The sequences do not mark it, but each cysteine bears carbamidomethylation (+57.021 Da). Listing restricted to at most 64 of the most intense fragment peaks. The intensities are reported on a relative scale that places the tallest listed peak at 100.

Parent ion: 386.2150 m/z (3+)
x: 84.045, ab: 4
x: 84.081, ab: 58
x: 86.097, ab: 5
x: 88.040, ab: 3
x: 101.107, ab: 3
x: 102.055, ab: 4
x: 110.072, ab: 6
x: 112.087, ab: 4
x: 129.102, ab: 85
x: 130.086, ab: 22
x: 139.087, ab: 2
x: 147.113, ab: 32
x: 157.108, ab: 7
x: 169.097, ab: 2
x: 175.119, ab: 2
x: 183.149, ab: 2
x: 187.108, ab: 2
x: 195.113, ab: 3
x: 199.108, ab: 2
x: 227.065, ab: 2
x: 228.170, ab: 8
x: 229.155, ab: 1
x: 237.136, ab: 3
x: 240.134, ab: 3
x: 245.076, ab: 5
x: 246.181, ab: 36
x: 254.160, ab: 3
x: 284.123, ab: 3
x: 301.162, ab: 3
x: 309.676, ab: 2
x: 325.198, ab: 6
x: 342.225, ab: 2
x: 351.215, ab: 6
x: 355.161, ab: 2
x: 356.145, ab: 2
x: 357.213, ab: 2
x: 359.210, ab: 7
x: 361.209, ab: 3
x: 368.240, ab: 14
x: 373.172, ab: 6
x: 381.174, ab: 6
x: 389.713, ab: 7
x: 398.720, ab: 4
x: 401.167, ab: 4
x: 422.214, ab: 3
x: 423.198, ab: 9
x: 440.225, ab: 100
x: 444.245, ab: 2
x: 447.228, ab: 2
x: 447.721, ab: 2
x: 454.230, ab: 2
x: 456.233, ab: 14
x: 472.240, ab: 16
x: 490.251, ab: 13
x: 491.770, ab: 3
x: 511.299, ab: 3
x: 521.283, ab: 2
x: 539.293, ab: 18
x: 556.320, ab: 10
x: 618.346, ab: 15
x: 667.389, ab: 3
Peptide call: RPADVKEDVK
Reliability: 99%
Mods: none
Formula: C49H85N15O17
Mass error: -1.4 ppm
Explained intensity: 86%
Species: Mytilus edulis
Observed mass: 1155.623 Da
Residues the ladder does not order: R1-P2
Interpreted peaks:
mz,ion
440.225,b4
129.102,y1-H2O
84.081,Imm-K-NH3
246.181,y2
147.113,y1
130.086,y1-NH3
539.293,b5
472.240,y4-H2O
618.346,y5
456.233,b8 2+
490.251,y4
423.198,b4-NH3
228.170,y2-H2O
389.713,b7-H2O 2+
359.210,y6 2+
325.198,b3
373.172,KED internal
245.076,ED internal
84.045,Imm-E-H2O
112.087,Imm-R-NH3
398.720,b7 2+
102.055,Imm-E
284.123,PAD internal
667.389,b6
511.299,a5
237.136,b2-NH3
101.107,Imm-K
88.040,Imm-D
361.209,y3
254.160,b2
301.162,y5-NH3 2+
422.214,b4-H2O
309.676,y5 2+
447.721,b8-NH3 2+
355.161,KED-H2O internal
227.065,ED-H2O internal
447.228,b8-H2O 2+
357.213,VKE internal
521.283,b5-H2O
169.097,PA internal
229.155,y2-NH3

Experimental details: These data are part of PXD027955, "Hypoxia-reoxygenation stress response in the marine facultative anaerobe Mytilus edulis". The sample analysed here came from Mytilus edulis. Sample details: material: digestive gland mitochondria; extract: phosphoprotein enrichment; treatment: normoxic control. Peptides were produced with trypsin as the protease. Instrument = Q Exactive.